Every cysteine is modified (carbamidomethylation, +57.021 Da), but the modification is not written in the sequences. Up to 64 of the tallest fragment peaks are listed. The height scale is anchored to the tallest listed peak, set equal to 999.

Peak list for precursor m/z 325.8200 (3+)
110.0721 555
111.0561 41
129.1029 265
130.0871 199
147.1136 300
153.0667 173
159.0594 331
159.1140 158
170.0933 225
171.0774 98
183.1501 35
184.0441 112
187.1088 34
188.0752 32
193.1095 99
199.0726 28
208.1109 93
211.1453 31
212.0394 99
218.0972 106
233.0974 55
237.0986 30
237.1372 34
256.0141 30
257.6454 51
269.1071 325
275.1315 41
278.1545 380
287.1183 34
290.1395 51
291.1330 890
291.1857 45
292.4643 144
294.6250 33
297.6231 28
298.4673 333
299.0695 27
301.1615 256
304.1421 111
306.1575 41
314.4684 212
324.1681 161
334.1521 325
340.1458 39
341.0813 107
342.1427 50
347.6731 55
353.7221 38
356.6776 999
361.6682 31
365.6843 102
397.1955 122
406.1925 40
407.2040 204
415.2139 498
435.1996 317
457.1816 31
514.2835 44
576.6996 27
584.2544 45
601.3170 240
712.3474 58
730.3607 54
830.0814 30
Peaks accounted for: 147.1136 -> y1, 278.1545 -> y2, 415.2139 -> y3, 208.1109 -> y3 2+, 514.2835 -> y4, 257.6454 -> y4 2+, 601.3170 -> y5, 301.1615 -> y5 2+, 730.3607 -> y6, 365.6843 -> y6 2+, 129.1029 -> y1-H2O, 130.0871 -> y1-NH3, 712.3474 -> y6-H2O, 356.6776 -> y6-H2O 2+, 218.0972 -> a2, 159.1140 -> SV-CO internal, 187.1088 -> SV internal, 237.1372 -> VH internal, 269.1071 -> HM internal, 306.1575 -> SVH-H2O internal, 324.1681 -> SVH internal, 110.0721 -> immonium H
Best hit: NMESVHMK (firm, 99%)
Mods: none
Formula: C39H66N12O13S2
Error: +7.0 ppm
Explained intensity: 51%
Bond coverage: 6 of 7
Neutral mass: 974.438 Da
Stretches of unproven order: N1-M2

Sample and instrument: The sample was obtained from Homo sapiens. MS/MS fragmentation: HCD.